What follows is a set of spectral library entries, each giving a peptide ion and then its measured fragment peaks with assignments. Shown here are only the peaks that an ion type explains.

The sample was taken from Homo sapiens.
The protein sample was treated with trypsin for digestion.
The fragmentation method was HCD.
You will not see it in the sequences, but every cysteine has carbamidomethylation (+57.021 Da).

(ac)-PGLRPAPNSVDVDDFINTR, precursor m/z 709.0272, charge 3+
peak(112.08, 16) a1
peak(120.08, 8) immonium F
peak(175.12, 11) y1
peak(187.11, 10) int SV
peak(390.21, 8) y3
peak(423.24, 28) b8 2+
peak(457.74, 40) b9-H2O 2+
peak(466.28, 10) b4
peak(466.75, 39) b9 2+
peak(503.29, 16) y4
peak(573.80, 44) b11 2+
peak(634.36, 30) b6
peak(650.36, 17) y5
peak(738.36, 8) b14 2+
peak(765.39, 25) y6
peak(845.46, 16) b8
peak(880.41, 72) y7
peak(904.49, 10) a9
peak(914.48, 15) b9-H2O
peak(932.50, 34) b9
peak(979.48, 39) y8
peak(993.50, 8) y18 2+
peak(994.01, 13) y18 2+ iso1
peak(1094.51, 100) y9
peak(1129.57, 5) b11-NH3
peak(1146.58, 24) b11
Posterior probability: 0.99

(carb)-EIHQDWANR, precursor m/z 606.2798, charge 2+
peak(223.15, 4) int IH-CO
peak(251.15, 11) int IH
peak(266.12, 8) int HQ
peak(272.13, 3) y2-NH3
peak(289.16, 5) y2
peak(360.20, 8) y3
peak(379.21, 4) int IHQ
peak(381.15, 4) int HQD
peak(395.20, 4) a3
peak(423.20, 16) b3
peak(455.20, 5) y7-NH3 2+
peak(463.71, 100) y7 2+
peak(511.74, 4) y8-NH3 2+
peak(520.26, 28) y8 2+
peak(546.28, 36) y4
peak(551.26, 4) b4
peak(597.27, 4) parent-H2O 2+
peak(597.77, 25) parent-NH3 2+
peak(644.27, 3) y5-NH3
peak(661.30, 44) y5
peak(666.28, 7) b5
peak(771.35, 6) y6-H2O
peak(772.33, 11) y6-NH3
peak(789.36, 85) y6
peak(923.39, 2) b7
peak(926.42, 41) y7
peak(1039.49, 3) y8
Posterior probability: 0.99

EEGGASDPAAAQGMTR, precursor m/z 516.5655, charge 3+
peak(115.09, 6) int AA-CO
peak(141.10, 8) int PA-CO
peak(143.08, 7) int AA
peak(169.10, 13) int PA
peak(175.12, 15) y1
peak(186.09, 6) int QG
peak(200.10, 9) int AQ
peak(213.09, 8) int DP
peak(231.10, 12) a2
peak(240.14, 10) int PAA
peak(241.08, 21) b2-H2O
peak(259.09, 6) b2
peak(259.14, 8) y2-NH3
peak(276.17, 10) y2
peak(284.13, 4) int DPA
peak(287.64, 14) y5-H2O 2+
peak(296.65, 4) y5 2+
peak(298.11, 13) b3-H2O
peak(355.13, 38) b4-H2O
peak(407.21, 8) y3
peak(426.16, 35) b5-H2O
peak(444.17, 7) b5
peak(447.20, 5) y4-NH3
peak(451.73, 28) y9 2+
peak(464.23, 100) y4
peak(574.28, 5) y5-H2O
peak(575.26, 27) y5-NH3
peak(592.29, 71) y5
peak(646.23, 61) b7
peak(663.33, 93) y6
peak(716.35, 4) y7-H2O
peak(717.35, 7) y7-NH3
peak(725.28, 9) b8-H2O
peak(734.36, 94) y7
peak(796.31, 7) b9-H2O
peak(805.40, 25) y8
peak(814.33, 19) b9
peak(867.35, 5) b10-H2O
peak(885.36, 8) b10
peak(902.46, 19) y9
Posterior probability: 0.99